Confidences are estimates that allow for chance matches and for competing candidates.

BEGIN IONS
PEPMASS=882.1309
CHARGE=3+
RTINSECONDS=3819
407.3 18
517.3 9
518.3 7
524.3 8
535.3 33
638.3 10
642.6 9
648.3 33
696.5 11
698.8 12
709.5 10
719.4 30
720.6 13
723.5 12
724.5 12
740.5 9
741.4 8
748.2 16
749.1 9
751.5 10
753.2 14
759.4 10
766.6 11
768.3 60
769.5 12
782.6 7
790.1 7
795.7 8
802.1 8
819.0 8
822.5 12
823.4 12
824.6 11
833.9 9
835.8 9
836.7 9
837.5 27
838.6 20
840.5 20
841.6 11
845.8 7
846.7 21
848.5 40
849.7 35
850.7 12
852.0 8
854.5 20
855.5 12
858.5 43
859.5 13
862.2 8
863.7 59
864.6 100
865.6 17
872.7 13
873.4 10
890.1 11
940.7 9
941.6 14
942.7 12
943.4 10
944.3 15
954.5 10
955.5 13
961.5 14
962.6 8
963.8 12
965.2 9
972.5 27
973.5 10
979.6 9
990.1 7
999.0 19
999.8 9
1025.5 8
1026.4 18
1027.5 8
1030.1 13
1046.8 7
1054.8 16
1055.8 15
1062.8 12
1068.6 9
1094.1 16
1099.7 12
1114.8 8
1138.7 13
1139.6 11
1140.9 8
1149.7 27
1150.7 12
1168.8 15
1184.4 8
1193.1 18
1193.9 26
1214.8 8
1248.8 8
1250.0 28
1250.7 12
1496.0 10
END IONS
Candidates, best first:
1. EISQETAVNPVDIVSTLQ(+0.98)ALQM(+15.99)LK, 98%
Modifications: deamidation on Q18 and oxidation on M22
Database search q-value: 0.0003
From protein: Histone acetyltransferase KAT7 (KAT7, O95251)
Stretches of unproven order: E1-Q4, T6-A7, P10-D12, M22-K24
Fragment ions:
m/z 407.3: y3
m/z 517.3: y4-H2O
m/z 535.3: y4
m/z 642.6: b12 2+
m/z 648.3: y5
m/z 719.4: y6
m/z 720.6: y6 isotope
m/z 759.4: b7
m/z 848.5: y7
m/z 858.5: b8
m/z 859.5: b8 isotope
m/z 890.1: b17-H2O 2+
m/z 954.5: b9-H2O or b18-H2O 2+
m/z 955.5: b9-NH3
m/z 961.5: y8
m/z 962.6: y8 isotope
m/z 963.8: b18 2+
m/z 972.5: b9
m/z 973.5: b9 isotope
m/z 990.1: b19-H2O 2+
m/z 999.0: b19 2+
m/z 1030.1: y19 2+
m/z 1046.8: b20-H2O 2+
m/z 1062.8: y9
m/z 1094.1: y20 2+
m/z 1149.7: y10
m/z 1150.7: y10 isotope
m/z 1248.8: y11

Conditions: Derived from Homo sapiens. CARPID: dCasRx-guided biotin ligase labelling of lncRNA-proximal proteins in HEK293T cells, streptavidin enrichment of biotinylated proteins, digestion and quantitative LC-MS/MS. Sample details: strain: HEK293T; material: cells; treatment: bait: MALAT1-targeting guide RNA; method: CARPID proximity labelling, LC-MS/MS. The proteins were cleaved with trypsin. Low-resolution MS/MS; allow 0.5 m/z on fragment masses.